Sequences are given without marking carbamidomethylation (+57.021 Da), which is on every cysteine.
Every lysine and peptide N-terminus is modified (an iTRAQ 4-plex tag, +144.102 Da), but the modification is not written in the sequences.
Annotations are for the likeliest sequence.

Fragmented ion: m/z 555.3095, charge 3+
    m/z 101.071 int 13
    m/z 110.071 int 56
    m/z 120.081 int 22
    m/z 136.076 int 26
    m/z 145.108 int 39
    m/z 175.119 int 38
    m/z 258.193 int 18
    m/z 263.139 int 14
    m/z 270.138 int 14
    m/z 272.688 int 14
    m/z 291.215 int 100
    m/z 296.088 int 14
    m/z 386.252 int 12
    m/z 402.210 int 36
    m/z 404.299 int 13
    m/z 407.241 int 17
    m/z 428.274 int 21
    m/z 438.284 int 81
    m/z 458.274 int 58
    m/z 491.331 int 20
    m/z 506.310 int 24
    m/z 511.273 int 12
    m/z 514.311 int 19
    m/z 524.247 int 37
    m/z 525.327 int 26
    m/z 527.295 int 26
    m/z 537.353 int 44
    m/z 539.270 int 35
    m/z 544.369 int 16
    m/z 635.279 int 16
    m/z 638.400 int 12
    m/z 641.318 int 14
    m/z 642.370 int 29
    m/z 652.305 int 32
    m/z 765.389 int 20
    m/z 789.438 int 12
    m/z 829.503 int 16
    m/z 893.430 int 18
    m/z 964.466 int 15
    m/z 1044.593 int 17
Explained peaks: 291.215 -> y1+ | 438.284 -> y2+ | 537.353 -> y3+ | 258.193 -> b1+ | 386.252 -> b2+ | 514.311 -> b3+ | 642.370 -> b4+ | 789.438 -> b5+ | 101.071 -> immonium Q | 110.071 -> immonium H | 120.081 -> immonium F | 145.108 -> tag ion
Ranked matches:
* LQQQFNSHVFK: 0.99
PTMs: only the fixed ones
Formula: C71[13C]6H118N20[15N]2O19
Cleavages seen: 8 of 10
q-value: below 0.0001
Protein's organism: Mus musculus
Stretches of unproven order: N6-H8

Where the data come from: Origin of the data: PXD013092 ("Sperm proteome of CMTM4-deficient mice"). The sample was prepared from Mus musculus. The sample: material: sperm; itraq mix: Cmtm4 knockout and wild type. Protease: trypsin. What were the spectra measured on? Q Exactive.